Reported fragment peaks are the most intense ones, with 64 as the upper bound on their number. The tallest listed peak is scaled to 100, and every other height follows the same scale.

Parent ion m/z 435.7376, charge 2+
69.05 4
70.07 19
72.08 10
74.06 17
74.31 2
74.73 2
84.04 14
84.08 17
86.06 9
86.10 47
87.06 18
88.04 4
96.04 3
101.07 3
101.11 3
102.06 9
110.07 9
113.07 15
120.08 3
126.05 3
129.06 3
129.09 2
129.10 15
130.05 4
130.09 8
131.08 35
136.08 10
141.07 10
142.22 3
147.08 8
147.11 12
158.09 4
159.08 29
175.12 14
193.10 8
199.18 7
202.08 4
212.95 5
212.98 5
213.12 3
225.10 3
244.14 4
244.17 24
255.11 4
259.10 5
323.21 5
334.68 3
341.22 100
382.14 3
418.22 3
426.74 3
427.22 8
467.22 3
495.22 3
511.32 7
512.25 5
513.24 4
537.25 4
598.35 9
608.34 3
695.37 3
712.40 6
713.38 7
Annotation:
147.11 y1 +K
244.17 y2 +P
341.22 y3 +P
511.32 y5 +GL
598.35 y6 +S
712.40 y7 +N
159.08 b2 +GT
129.10 y1-H2O
130.09 y1-NH3
323.21 y3-H2O
695.37 y7-NH3
141.07 b2-H2O
255.11 b3-H2O
512.25 b6-H2O
513.24 b6-NH3
131.08 a2
426.74 prec-H2O++
427.22 prec-NH3++
202.08 NS internal
259.10 NSG internal
70.07 imm P
74.06 imm T
84.08 imm K-NH3
86.10 imm L/I
87.06 imm N
101.11 imm K
Proposed sequence: GTNSGLPPK (0.99)
PTMs: none | Formula: C37H63N11O13 | Calculated monoisotopic mass: 869.4607 Da | Error: -0.0 ppm | Matched intensity: 67% | Species: Bos taurus | Residues the ladder does not order: G1-T2, G5-L6

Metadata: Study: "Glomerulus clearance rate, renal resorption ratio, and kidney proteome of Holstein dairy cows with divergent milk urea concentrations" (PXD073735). Species of origin: Bos taurus. The sample: strain: German Holstein; material: kidney cortex and medulla; medium: total mixed ration, 15% crude protein. Enzyme: trypsin. The instrument used was Q Exactive HF.